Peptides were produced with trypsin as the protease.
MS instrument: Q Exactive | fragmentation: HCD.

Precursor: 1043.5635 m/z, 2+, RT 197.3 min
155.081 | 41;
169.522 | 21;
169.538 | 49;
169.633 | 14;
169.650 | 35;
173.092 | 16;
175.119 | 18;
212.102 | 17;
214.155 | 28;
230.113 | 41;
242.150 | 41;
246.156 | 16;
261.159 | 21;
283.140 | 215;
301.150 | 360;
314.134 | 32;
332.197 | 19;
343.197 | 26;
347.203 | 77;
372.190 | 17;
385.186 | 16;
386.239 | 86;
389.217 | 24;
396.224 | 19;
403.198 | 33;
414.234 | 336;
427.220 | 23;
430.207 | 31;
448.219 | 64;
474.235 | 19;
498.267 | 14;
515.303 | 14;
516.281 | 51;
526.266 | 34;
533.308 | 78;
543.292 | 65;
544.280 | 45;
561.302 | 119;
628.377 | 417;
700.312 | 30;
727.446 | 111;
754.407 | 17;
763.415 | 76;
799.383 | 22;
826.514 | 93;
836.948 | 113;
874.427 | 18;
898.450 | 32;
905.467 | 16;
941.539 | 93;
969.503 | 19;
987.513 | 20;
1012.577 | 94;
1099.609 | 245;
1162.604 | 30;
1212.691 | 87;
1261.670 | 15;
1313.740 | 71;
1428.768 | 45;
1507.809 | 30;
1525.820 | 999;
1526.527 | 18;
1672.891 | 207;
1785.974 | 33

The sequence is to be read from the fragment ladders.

The precursor ion (m/z 1043.5635, charge 2+) has a neutral mass of 2085.112 Da.

For the y series, read from the C-terminus and start from water plus a proton (19.018):
y1 175.119: +156.101 = R
y2 246.156: +71.037 = A
y3 347.203: +101.047 = T
y? 628.377: +281.174 = residues left unassigned
y? 727.446: +99.069 = V
y? 826.514: +99.068 = V
y? 941.539: +115.025 = D
y? 1012.577: +71.038 = A
y? 1099.609: +87.032 = S
y? 1212.691: +113.082 = L/I
y? 1313.740: +101.049 = T
y? 1428.768: +115.028 = D
y? 1525.820: +97.052 = P
y? 1672.891: +147.071 = F
y? 1785.974: +113.083 = L/I
Beyond the last y ion, up to the whole peptide (MH+): 300.15 = residues left unassigned

Start at 1.007 (a proton) and follow the b series from the N-terminus:
b2 173.092: +172.085 = a gap (could be A + T, in either order)
b3 301.150: +128.058 = Q
b4 414.234: +113.084 = L/I
b5 561.302: +147.068 = F
b? 874.427: +313.125 = residues left unassigned
b? 987.513: +113.086 = L/I

Putting the steps together: [gap 172.085]QLFPDTLSADVV[gap 281.174]TAR. This is not a full sequence. L stands for leucine or isoleucine, which have the same mass.

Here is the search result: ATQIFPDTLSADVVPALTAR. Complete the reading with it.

172.085 = AT (calculated 172.085)
281.174 = PAL (calculated 281.174)
The peptide's calculated mass is 2085.111 Da.

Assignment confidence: 0.99
Interpreted peaks:
b2-H2O 155.081
b2 173.092
y1 175.119
int TQ-H2O 212.102
int QI-CO 214.155
int TQ 230.113
int QI 242.150
y2 246.156
int IF 261.159
b3-H2O 283.140
b3 301.150
int PDT 314.134
int TQI 343.197
y3 347.203
a4 386.239
int QIF 389.217
b4-H2O 396.224
b4 414.234
int PDTL 427.220
a5 533.308
b5-H2O 543.292
b5-NH3 544.280
b5 561.302
y6 628.377
y7 727.446
y15-H2O^2 754.407
y15^2 763.415
y8 826.514
y16^2 836.948
b8 874.427
y9 941.539
b9-H2O 969.503
b9 987.513
y10 1012.577
y11 1099.609
y12 1212.691
y13 1313.740
y14 1428.768
y15-H2O 1507.809
y15 1525.820
y16 1672.891
y17 1785.974